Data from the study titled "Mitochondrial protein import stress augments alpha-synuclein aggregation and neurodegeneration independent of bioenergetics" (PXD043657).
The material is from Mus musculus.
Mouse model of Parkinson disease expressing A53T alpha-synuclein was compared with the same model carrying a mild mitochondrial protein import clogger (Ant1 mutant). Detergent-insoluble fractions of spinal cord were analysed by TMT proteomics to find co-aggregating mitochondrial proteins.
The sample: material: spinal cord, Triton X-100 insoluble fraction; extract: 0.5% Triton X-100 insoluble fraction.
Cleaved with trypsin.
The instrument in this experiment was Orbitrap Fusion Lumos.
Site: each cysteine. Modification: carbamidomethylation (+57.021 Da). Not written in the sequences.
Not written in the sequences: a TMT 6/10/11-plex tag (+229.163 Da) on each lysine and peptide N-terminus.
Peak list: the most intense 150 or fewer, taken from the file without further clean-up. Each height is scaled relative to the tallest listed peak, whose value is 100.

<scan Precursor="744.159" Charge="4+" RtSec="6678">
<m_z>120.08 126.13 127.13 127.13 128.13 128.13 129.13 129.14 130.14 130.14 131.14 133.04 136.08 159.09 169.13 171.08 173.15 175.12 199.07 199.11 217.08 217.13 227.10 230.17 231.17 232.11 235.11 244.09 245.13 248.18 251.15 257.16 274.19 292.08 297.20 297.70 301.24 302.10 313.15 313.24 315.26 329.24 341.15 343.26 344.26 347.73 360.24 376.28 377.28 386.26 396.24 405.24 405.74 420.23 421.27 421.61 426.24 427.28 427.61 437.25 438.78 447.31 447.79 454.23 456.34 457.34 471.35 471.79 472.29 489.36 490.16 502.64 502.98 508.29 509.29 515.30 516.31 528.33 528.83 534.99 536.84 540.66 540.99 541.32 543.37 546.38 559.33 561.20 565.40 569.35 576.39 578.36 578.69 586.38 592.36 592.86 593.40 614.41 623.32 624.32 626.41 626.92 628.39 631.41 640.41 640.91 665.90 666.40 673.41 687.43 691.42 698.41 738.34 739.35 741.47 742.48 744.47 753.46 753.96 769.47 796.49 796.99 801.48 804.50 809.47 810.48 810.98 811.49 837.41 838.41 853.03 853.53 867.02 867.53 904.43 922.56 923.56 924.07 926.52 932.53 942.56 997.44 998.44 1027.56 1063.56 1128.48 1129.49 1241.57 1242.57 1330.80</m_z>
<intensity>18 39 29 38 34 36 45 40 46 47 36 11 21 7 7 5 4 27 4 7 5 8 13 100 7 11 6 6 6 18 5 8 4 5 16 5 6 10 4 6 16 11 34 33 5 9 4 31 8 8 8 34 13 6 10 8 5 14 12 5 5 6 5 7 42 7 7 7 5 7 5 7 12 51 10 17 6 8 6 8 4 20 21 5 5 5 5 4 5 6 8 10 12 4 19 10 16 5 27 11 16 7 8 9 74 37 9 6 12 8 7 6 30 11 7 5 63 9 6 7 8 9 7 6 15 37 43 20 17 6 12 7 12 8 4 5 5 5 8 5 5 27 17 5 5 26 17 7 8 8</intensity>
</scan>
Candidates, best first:
1. IIHTDIKPENILMCVDDAYVR (near certain, 99%)
PTMs: only the fixed ones; Intensity explained: 73%; Backbone bonds with an ion: 19 of 20; Protein match: SRSF protein kinase 2 (Srpk2, O54781); Protein positions: 208-228; Species: Mus musculus; Order not fixed by the main ion series: P8-E9
Fragment matches:
m/z 230.17: tag ion
m/z 640.41: b7(2+)
m/z 508.29: y4
m/z 130.14: tag reporter
m/z 130.14: tag reporter
m/z 129.13: tag reporter
m/z 810.98: b10(2+)+i
m/z 456.34: b2
m/z 129.14: tag reporter
m/z 126.13: tag reporter
m/z 127.13: tag reporter
m/z 810.48: b10(2+)
m/z 640.91: b7(2+)+i
m/z 128.13: tag reporter
m/z 131.14: tag reporter
m/z 405.24: b5(2+)
m/z 128.13: tag reporter
m/z 341.15: int(PEN)
m/z 343.26: b1
m/z 738.34: y6
m/z 127.13: tag reporter
m/z 175.12: y1
m/z 623.32: y5
m/z 997.44: y8
m/z 1128.48: y9
m/z 540.99: b10(3+)+i
m/z 136.08: immonium Y
m/z 811.49: b10(2+)+2i
m/z 540.66: b10(3+)
m/z 1129.49: y9+i
m/z 998.44: y8+i
m/z 837.41: y7
m/z 315.26: a1
m/z 297.20: b3(2+)
m/z 593.40: b3
m/z 809.47: b5
m/z 427.28: b7(3+)
m/z 405.74: b5(2+)+i
m/z 227.10: int(PE)
m/z 502.98: b9(3+)+i
m/z 867.02: b11(2+)
m/z 427.61: b7(3+)+i
m/z 133.04: immonium C(cam)
m/z 739.35: y6+i
m/z 624.32: y5+i
m/z 509.29: y4+i
m/z 302.10: int(DDA)
m/z 753.46: b9(2+)
m/z 631.41: b7-18(2+)
m/z 347.73: b4(2+)
m/z 867.53: b11(2+)+i
m/z 1242.57: y10+i
m/z 257.16: y2-17
m/z 687.43: int(TDIK)
m/z 396.24: b5-18(2+)
m/z 454.23: int(PENI)
m/z 231.17: tag ion+i
m/z 199.11: int(PE-28)
m/z 502.64: b9(3+)
m/z 801.48: b10-18(2+)
m/z 457.34: b2+i
m/z 471.35: int(IK)
m/z 1241.57: y10
m/z 420.23: y3-17
m/z 753.96: b9(2+)+i
m/z 244.09: int(EN)
m/z 235.11: int(AY)
m/z 698.41: int(KPEN)
m/z 838.41: y7+i
m/z 297.70: b3(2+)+i
m/z 437.25: y3
m/z 344.26: b1+i
m/z 217.08: int(TD)
m/z 292.08: int(MC)
m/z 490.16: int(CVDD)
m/z 541.32: b10(3+)+2i
m/z 922.56: b6
m/z 565.40: a3
m/z 923.56: b6+i
m/z 251.15: int(IH)
m/z 199.07: int(TD-18)
m/z 586.38: int(DIK)
m/z 274.19: y2